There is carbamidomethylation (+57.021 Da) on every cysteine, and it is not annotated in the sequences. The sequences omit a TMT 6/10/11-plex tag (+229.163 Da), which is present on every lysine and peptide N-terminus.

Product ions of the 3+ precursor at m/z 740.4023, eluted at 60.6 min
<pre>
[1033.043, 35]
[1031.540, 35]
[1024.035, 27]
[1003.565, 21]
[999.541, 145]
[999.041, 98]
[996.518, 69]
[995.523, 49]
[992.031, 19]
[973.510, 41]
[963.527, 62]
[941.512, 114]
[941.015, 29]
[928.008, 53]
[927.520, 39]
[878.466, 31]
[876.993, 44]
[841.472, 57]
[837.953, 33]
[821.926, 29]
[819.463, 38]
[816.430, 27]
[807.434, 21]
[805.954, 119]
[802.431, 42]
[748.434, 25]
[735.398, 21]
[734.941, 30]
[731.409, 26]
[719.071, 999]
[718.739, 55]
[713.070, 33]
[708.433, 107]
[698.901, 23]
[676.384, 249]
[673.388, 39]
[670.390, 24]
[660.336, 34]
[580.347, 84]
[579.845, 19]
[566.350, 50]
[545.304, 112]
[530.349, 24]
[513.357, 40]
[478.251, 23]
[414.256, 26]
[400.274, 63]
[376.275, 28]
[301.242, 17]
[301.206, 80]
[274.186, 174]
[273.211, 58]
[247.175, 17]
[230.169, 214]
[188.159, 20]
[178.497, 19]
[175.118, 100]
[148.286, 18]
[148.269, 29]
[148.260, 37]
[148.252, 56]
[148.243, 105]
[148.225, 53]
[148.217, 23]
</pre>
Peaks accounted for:
y1 +R	175.118
y2 +V	274.186
y5 +AAE	545.304
y6 +N[Deamidated]	660.336
b1 +A	301.206
b2 +V	400.274
b3 +L	513.357
b4 +C	673.388
b5 +E	802.431
b6++ +K	580.347
b11++	837.953
b14++ +AAE	973.510
a1	273.211
parent-CH4SO+++	719.071
cleaved tag	230.169
Proposed peptide: AVLCEKPM[Oxidation]GVN[Deamidated]AAEVR 98%
Chemical formula: C89[13C]8H165N23[15N]2O29S2
Error: -0.2 ppm
Bonds covered: 10 of 15
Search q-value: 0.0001
Source protein: Trans-1,2-dihydrobenzene-1,2-diol dehydrogenase (BAX, A0ABI7Y9R1)
Location: 92-107
Species: Felis catus
Precursor neutral mass: 2218.185 Da
Residues whose order the peaks leave open: P7-V10, A12-E14

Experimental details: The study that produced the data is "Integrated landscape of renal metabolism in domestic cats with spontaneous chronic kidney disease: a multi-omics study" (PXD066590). The analysed material came from Felis catus. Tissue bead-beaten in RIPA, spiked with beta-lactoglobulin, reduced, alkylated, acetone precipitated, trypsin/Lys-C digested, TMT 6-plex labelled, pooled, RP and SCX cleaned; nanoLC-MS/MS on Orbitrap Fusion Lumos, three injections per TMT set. Cleavage enzyme: trypsin. The mass spectrometer was Orbitrap Fusion Lumos.